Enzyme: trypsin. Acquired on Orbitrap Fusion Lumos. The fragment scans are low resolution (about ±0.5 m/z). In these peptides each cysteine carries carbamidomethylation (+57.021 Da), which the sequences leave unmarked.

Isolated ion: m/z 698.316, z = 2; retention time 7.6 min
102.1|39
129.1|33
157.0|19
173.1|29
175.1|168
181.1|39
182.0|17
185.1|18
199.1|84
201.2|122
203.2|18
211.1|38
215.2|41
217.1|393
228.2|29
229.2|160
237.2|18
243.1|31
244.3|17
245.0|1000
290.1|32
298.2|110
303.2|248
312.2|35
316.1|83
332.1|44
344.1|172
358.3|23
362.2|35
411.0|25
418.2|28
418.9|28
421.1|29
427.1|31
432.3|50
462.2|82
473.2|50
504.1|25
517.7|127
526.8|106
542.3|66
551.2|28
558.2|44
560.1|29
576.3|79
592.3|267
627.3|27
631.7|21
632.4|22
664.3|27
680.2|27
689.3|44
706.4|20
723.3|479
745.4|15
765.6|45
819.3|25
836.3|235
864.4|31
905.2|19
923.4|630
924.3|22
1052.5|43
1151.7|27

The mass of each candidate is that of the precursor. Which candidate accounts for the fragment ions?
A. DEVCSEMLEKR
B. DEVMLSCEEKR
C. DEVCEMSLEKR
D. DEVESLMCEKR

Candidate D. The number of matched b and y ions is 10 for A, 9 for B, 11 for C and 18 for D.

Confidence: 99%
Ion assignments:
245.0	b2
923.4	y7
723.3	y5
217.1	a2
592.3	y4
303.2	y2
836.3	y6
344.1	b3
175.1	y1
517.7	y8-H2O^2+
526.8	y8^2+
316.1	a3
462.2	y7^2+
576.3	y9^2+
542.3	b5-H2O
432.3	y3
473.2	b4
689.3	precursor-H2O^2+
1052.5	y8
362.2	y5^2+
560.1	b5
1151.7	y9
819.3	y6-NH3
924.3	y7 13C